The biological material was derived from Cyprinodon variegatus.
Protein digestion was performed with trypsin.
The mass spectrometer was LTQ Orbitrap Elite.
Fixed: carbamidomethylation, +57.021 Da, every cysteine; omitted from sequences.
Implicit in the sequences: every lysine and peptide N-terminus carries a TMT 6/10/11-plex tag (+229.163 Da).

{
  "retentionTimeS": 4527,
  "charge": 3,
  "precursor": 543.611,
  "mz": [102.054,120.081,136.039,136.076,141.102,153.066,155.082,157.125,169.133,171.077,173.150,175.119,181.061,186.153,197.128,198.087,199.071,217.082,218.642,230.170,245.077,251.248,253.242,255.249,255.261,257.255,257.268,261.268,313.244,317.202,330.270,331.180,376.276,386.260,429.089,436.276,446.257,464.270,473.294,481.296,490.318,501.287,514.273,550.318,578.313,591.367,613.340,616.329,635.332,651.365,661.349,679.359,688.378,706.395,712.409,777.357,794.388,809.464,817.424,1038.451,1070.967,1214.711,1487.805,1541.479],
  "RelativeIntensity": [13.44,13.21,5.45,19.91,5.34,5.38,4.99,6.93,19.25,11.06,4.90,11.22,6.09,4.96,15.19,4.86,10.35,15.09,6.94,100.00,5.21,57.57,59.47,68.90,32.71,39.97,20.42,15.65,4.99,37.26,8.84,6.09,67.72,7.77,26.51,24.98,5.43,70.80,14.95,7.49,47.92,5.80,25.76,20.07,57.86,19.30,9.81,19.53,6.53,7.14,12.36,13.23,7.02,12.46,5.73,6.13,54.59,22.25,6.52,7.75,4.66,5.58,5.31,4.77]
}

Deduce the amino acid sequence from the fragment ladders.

With a charge of 3+, the precursor at m/z 543.611 amounts to 1627.811 Da as a neutral molecule.

Starting from water plus a proton (19.018), the y series reads from the C-terminus:
y1 376.276: +357.258 = K(+229.16)
y2 490.318: +114.042 = N
y3 591.367: +101.049 = T
y4 706.395: +115.028 = D
Last y -> MH+ (whole peptide): 922.42 = a gap of unknown composition

b ladder, starting at 1.007 for a proton, read from the N-terminus:
b1 317.202: +316.195 = S with the terminal +229.16
b2 464.270: +147.068 = F
b3 578.313: +114.043 = N
b4 679.359: +101.046 = T
b5 794.388: +115.029 = D
b7 1038.451: +244.063 = perhaps D + E (order unknown)
What remains between the final b ion and the whole peptide (MH+, less water)? 572.36 = a gap of unknown composition

Given the precursor mass, the b ion at 794.388 and the y ion at 706.395 break bonds that are 129.04 apart: E

Result: SFNTDEDTNK, 1627.810 Da (calculated).

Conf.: 99%
Explained peaks: 102.05 = immonium E; 120.08 = immonium F; 230.17 = tag ion; 317.20 = b1; 376.28 = y1; 436.28 = a2; 446.26 = b2-H2O; 464.27 = b2; 473.29 = y2-NH3; 490.32 = y2; 550.32 = a3; 578.31 = b3; 591.37 = y3; 651.37 = a4; 661.35 = b4-H2O; 679.36 = b4; 688.38 = y4-H2O; 706.40 = y4; 777.36 = b5-NH3; 794.39 = b5; 817.42 = y5-H2O; 1038.45 = b7